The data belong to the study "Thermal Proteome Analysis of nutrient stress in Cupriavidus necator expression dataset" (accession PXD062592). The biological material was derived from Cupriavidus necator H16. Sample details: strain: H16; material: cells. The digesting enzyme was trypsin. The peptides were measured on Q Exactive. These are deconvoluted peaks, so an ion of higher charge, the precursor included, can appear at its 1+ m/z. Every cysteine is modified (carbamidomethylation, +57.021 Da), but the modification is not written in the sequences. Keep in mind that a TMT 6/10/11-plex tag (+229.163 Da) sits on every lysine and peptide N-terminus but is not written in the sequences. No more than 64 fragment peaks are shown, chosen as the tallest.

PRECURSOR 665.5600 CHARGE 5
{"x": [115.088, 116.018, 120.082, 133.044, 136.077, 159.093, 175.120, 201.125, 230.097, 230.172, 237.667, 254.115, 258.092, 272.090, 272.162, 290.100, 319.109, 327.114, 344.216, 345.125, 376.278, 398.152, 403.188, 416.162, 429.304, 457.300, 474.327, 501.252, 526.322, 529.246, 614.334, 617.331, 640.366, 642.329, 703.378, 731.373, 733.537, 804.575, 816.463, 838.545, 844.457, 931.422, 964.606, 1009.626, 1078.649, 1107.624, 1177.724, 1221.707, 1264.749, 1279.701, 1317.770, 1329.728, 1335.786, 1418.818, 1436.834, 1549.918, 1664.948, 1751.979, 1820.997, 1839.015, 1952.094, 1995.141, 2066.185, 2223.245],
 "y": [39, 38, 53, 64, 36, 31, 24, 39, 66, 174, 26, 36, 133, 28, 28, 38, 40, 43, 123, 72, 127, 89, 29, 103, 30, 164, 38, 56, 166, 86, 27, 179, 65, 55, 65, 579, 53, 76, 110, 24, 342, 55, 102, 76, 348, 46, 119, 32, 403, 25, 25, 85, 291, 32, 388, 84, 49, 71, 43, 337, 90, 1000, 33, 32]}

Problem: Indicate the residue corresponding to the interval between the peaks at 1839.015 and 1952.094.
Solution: The gap amounts to 113.079; the matching residue is leucine or isoleucine (L/I) at residue mass 113.084.

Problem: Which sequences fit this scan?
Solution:
  NLCNIPCSALLSSDITASVNCAKK [very strong]

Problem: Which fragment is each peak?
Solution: immonium C(cam) at 133.044, int. LS at 201.125, int. PC-CO at 230.097, tag ion at 230.172, int. PC at 258.092, int. SSD-H2O at 272.090, int. SAL at 272.162, int. SSD at 290.100, int. CSA at 319.109, int. PCS-H2O at 327.114, b1 at 344.216, int. PCS at 345.125, y1 at 376.278, int. PCSA at 416.162, a2 at 429.304, b2 at 457.300, int. LCNI at 501.252, int. PCSAL at 529.246, b3 at 617.331, int. PCSALL at 642.329, a4 at 703.378, b4 at 731.373, y2 at 733.537, y3 at 804.575, a5 at 816.463, b5 at 844.457, y4 at 964.606, y5 at 1078.649, y6 at 1177.724, y7 at 1264.749, y8-H2O at 1317.770, y8 at 1335.786, y9-H2O at 1418.818, y9 at 1436.834, y10 at 1549.918, y11 at 1664.948, y12 at 1751.979, y13-H2O at 1820.997, y13 at 1839.015, y14 at 1952.094, y17 at 2223.245